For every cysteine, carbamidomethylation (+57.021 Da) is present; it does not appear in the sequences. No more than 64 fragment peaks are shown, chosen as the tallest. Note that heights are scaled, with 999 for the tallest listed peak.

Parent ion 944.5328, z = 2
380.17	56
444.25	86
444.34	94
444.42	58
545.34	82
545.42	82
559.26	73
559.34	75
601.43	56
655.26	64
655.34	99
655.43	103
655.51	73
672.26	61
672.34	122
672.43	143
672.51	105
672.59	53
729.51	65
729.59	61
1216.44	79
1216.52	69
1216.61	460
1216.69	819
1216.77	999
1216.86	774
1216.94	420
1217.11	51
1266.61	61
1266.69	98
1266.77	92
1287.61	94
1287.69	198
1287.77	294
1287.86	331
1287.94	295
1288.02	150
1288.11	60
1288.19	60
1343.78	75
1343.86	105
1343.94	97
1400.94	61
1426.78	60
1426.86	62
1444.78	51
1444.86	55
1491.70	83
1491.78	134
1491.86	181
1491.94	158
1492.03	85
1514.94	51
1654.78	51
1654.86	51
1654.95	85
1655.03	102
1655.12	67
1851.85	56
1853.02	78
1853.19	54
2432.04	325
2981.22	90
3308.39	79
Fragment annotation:
* 444.34 = y4
* 545.42 = y5 +T
* 729.51 = y7 +AI
* 1216.77 = y11
* 1287.86 = y12 +A
* 1400.94 = y13 +L
* 1514.94 = y14 +N
* 601.43 = b5
* 672.43 = b6 +A
* 1343.86 = b12
* 1444.86 = b13 +T
* 1655.03 = b15 +PL
* 655.43 = b6-NH3
* 1426.86 = b13-H2O
Best candidate: LPYNLAPYQVAITPLSK
Confidence: 0.99
Not ruled out: none in contention
Mods: none
Formula: C90H142N20O24
Precursor mass error: +0.2 ppm
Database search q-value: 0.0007
Stretches of unproven order: L1-Y3, P7-V10, A11-I12, P14-L15, S16-K17

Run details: The study covers Mycoplasmoides genitalium G37 and Mycoplasma mycoides subsp. capri str. GM12. Recorded for this sample: strain: JCVI-Syn3A; material: membrane-enriched cell fraction; genotype: synthetic minimal genome; medium: SP4 medium with 3 mg/mL maltose; time: stationary phase; extract: trypsin/Lys-C digest, C18 cleanup. The protease used was trypsin. Instrument for these spectra: LTQ Orbitrap Velos Pro. Fragment tolerance: 0.5 m/z.